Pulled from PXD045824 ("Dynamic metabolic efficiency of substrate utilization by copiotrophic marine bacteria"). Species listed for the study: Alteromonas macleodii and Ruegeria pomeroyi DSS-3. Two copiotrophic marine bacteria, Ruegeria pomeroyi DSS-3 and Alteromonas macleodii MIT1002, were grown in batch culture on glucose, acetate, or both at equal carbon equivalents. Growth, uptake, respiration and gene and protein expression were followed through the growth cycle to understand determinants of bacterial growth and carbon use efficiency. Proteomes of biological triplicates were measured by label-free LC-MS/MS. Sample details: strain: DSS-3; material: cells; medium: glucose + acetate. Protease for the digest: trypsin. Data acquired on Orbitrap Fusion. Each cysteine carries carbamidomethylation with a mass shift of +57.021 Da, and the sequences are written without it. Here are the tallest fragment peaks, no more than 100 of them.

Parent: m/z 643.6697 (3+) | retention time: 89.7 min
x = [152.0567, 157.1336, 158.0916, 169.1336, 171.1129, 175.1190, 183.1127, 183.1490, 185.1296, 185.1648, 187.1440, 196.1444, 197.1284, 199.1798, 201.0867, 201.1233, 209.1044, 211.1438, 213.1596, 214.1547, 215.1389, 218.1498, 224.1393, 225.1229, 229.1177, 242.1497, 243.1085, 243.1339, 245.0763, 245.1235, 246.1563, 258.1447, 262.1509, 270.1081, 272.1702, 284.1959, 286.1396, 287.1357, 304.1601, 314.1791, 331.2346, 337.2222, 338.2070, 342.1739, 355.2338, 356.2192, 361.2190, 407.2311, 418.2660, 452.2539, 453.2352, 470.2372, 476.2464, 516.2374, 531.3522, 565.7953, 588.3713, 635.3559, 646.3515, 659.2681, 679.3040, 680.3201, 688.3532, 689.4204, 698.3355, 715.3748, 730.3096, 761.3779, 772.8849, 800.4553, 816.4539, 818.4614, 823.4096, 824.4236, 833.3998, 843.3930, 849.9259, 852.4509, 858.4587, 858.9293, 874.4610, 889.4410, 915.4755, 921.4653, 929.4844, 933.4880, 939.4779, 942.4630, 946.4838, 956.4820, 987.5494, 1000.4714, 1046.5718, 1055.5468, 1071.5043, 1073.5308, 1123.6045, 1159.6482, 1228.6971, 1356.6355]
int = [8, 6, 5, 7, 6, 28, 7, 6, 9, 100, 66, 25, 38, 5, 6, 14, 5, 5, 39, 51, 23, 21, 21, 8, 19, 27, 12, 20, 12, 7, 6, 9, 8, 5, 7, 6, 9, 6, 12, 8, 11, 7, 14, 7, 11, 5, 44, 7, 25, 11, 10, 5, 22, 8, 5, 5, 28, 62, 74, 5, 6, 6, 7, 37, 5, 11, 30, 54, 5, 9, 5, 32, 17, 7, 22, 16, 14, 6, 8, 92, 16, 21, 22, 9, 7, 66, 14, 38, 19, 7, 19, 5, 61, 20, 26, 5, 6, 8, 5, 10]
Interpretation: VIATDRNGDLLDGLDVSR (99%)
Source protein: Oxidoreductase, short chain dehydrogenase/reductase family (SPO2427, Q5LQR1)
Protein positions: 32-49
Organism: Ruegeria pomeroyi
Observed mass: 1927.987 Da
Explained peaks: 158.0916: y1-NH3, 175.1190: y1, 185.1648: a2, 213.1596: b2, 245.1235: y2-NH3, 262.1509: y2, 284.1959: b3, 286.1396: GDL internal, 361.2190: y3, 476.2464: y4, 646.3515: y6, 715.3748: y13²⁺, 761.3779: y7, 772.8849: y14²⁺, 823.4096: y15²⁺, 849.9259: y16-H2O²⁺, 858.9293: y16²⁺, 874.4610: y8, 915.4755: y17²⁺, 942.4630: b9, 987.5494: y9, 1055.5468: b10
Another precursor seems to contribute: GANVIAMEMVPR (2+), giving 243.1085: b3, 272.1702: y2, 342.1739: b4, 833.3998: y7, 946.4838: y8